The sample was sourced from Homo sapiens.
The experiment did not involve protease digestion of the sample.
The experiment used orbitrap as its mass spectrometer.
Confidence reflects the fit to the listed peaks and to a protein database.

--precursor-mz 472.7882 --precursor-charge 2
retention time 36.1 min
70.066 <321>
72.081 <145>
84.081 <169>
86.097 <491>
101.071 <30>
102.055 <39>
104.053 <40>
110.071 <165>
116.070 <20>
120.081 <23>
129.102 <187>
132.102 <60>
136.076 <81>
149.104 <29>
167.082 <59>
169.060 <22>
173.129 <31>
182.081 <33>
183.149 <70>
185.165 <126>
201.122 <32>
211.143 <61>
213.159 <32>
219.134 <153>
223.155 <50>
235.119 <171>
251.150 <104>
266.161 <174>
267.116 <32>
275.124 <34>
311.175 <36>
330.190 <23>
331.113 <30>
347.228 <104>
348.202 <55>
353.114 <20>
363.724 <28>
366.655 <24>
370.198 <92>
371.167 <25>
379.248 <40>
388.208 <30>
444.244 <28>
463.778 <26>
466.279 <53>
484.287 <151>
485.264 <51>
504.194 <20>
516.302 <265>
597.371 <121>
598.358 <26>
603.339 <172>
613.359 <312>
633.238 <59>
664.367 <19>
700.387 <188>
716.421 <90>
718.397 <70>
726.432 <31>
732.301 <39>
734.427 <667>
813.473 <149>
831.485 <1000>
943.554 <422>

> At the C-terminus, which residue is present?
Residue: leucine or isoleucine (L/I).

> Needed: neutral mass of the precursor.
943.562 Da. Working: subtract the proton mass 1.00728 from the m/z, then multiply by 2.

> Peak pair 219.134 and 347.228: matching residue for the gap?
Here the gap is 128.094, a match for lysine (K) with its residue mass of 128.095.

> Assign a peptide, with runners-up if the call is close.
IPHIHKSL
Assignment confidence: secure

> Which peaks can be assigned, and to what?
70.066 imm P; 84.081 imm K-NH3; 86.097 imm L/I; 110.071 imm H; 132.102 y_1+; 183.149 a_2+; 201.122 y_2-H2O+; 211.143 b_2+; 219.134 y_2+; 223.155 int HI-CO; 235.119 int PH; 251.150 int HI; 266.161 int HK; 330.190 b_3-H2O+; 347.228 y_3+; 348.202 b_3+; 363.724 b_6++; 379.248 int IHK; 388.208 int HIH; 463.778 precursor-H2O++; 466.279 y_4-H2O+; 484.287 y_4+; 485.264 int PHIH; 516.302 int HIHK; 597.371 y_5+; 613.359 int PHIHK; 700.387 int PHIHKS; 716.421 y_6-H2O+; 734.427 y_6+; 813.473 b_7+; 831.485 y_7+

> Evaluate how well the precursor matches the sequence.
+1.6 ppm, based on a calculated m/z of 472.7874.